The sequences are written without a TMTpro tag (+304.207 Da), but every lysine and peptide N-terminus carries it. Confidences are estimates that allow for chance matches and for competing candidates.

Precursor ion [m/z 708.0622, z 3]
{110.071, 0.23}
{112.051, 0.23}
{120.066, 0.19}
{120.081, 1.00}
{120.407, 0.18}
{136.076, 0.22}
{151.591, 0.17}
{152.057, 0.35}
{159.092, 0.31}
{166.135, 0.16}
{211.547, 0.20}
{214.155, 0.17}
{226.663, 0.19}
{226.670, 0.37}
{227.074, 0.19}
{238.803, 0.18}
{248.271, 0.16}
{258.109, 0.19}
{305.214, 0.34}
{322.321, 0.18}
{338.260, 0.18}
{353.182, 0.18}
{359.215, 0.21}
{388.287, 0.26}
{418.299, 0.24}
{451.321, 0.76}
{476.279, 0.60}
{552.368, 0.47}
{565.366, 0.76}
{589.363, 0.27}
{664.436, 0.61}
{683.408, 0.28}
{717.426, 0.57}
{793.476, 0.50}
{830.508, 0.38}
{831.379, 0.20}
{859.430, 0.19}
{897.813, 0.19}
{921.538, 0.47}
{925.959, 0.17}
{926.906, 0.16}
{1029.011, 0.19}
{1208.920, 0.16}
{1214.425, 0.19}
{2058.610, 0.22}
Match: LFVEQLEEFMTK
Certainty: confident
Not ruled out: none
Elemental formula: C86[13C]14H158N16[15N]4O27S
Calculated mass: 2121.1677 Da
Mass error: -1.4 ppm
Cleavages seen: 8 of 11
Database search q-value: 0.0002
Protein match: Conserved oligomeric Golgi complex subunit 3 (COG3, Q96JB2)
Annotation: 120.081 [imm. F] | 305.214 [tag ion] | 418.299 [b1] | 451.321 [y1] | 552.368 [y2] | 565.366 [b2] | 664.436 [b3] | 683.408 [y3] | 793.476 [b4] | 921.538 [b5]

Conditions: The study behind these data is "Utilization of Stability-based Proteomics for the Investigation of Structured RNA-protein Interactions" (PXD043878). Sampled organism(s): Homo sapiens. Experimental condition: strain: LNCaP; material: nuclear lysate. The protease here was trypsin. Fragment spectra were generated by HCD and measured on Orbitrap Exploris 480.